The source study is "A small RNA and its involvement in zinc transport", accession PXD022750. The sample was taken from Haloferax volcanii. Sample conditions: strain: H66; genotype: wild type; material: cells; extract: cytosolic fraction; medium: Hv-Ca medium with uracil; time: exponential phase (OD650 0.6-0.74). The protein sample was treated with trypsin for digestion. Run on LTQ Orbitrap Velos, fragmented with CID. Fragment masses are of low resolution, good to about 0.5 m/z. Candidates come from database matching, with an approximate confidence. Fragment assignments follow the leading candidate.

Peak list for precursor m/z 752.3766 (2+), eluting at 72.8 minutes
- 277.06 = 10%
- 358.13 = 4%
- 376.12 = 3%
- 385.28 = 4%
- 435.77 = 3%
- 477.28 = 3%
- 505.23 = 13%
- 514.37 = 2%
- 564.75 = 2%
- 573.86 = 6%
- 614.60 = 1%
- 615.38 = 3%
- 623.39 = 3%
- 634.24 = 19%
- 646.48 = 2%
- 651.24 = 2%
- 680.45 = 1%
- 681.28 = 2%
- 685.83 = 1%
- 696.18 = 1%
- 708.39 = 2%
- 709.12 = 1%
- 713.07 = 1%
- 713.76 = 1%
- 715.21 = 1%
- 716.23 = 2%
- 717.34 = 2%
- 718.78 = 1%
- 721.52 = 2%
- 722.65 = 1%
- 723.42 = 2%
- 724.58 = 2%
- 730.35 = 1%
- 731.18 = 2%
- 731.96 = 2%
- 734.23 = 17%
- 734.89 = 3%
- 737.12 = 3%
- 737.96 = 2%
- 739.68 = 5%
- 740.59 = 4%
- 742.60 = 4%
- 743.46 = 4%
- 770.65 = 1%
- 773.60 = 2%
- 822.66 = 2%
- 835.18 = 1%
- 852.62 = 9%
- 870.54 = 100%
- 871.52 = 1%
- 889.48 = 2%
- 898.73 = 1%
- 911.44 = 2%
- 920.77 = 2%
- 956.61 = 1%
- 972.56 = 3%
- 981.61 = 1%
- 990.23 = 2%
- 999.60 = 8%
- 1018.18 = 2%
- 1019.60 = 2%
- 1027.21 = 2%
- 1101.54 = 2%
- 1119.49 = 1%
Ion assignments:
| m/z | ion |
|---|---|
| 358.13 | b3+ |
| 385.28 | y3+ |
| 435.77 | y8++ |
| 477.28 | a4+ |
| 505.23 | b4+ |
| 514.37 | y4+ |
| 573.86 | y10++ |
| 615.38 | y5+ |
| 623.39 | y11++ |
| 634.24 | b5+ |
| 743.46 | p-H2O++ |
| 773.60 | y7+ |
| 852.62 | y8-H2O+ |
| 870.54 | y8+ |
| 889.48 | b8+ |
| 972.56 | b9-H2O+ |
| 999.60 | y9+ |
| 1101.54 | b10-H2O+ |
Candidate: [Gln->pyro-Glu]-QFVFEPGTTEPLR
Estimated probability: 99%
Chemical formula: C70H102N16O21 | Theoretical neutral mass: 1502.7405 Da | Error: -1.3 ppm | Share of listed intensity explained: 64% | Cleavages seen: 8 of 12 | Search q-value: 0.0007 | Neutral mass: 1502.739 Da | Order not shown by the fragments: Q1-F2, G7-T8, P11-R13